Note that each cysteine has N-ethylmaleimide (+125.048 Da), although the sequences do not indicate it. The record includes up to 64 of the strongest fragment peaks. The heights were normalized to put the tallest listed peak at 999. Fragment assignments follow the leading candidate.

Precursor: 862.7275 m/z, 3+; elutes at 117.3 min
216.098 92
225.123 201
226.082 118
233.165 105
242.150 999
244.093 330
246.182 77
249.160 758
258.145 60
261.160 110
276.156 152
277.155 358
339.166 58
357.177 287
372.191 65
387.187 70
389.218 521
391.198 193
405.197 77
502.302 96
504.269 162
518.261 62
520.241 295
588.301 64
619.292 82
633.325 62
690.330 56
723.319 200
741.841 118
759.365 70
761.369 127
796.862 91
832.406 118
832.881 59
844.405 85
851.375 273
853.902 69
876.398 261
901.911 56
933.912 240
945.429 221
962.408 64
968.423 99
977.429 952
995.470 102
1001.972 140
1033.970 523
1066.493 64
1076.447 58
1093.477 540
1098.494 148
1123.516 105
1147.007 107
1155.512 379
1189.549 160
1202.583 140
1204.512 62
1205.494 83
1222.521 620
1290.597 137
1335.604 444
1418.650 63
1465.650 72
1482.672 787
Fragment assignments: 216.10 int NE-CO; 226.08 int NE-H2O; 244.09 int NE; 249.16 a2; 258.15 y2-H2O; 276.16 y2; 277.16 b2; 339.17 int LNE-H2O; 357.18 int LNE; 387.19 y3-H2O; 391.20 b3; 405.20 y3; 504.27 y4; 520.24 b4; 619.29 y5; 633.33 b5; 690.33 y6; 759.37 y14++; 761.37 y7; 832.41 y8; 832.88 y15++; 844.41 y16-CH4SO++; 876.40 y16++; 901.91 y17-CH4SO++; 933.91 y17++; 945.43 y18-CH4SO++; 968.42 y18-H2O++; 977.43 y18++; 995.47 y9; 1001.97 y19-CH4SO++; 1033.97 y19++; 1066.49 y20-CH4SO++; 1098.49 y20++; 1123.52 y21-CH4SO++; 1147.01 b21-H2O++; 1155.51 y21++; 1189.55 y11; 1290.60 y12; 1418.65 y13
Proposed sequence: YLNELSDSM[+15.9949]VQTGHYAAADVEEK
Reliability: 99%
Mods: oxidation on M9
Chemical formula: C110H168N28O42S
Mass error: +0.6 ppm
Intensity explained: 56%
Bond coverage: 19 of 22
Measured neutral mass: 2585.161 Da

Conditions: Sampled organism(s): Drosophila melanogaster. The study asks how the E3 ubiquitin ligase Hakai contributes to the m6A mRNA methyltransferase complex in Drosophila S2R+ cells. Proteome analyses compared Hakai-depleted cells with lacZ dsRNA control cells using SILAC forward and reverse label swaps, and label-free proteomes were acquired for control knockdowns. Sample details: strain: S2R+; material: cells; genotype: control knockdown (lacZ dsRNA). Peptides were produced with trypsin as the protease. Acquired on Q Exactive Plus with HCD.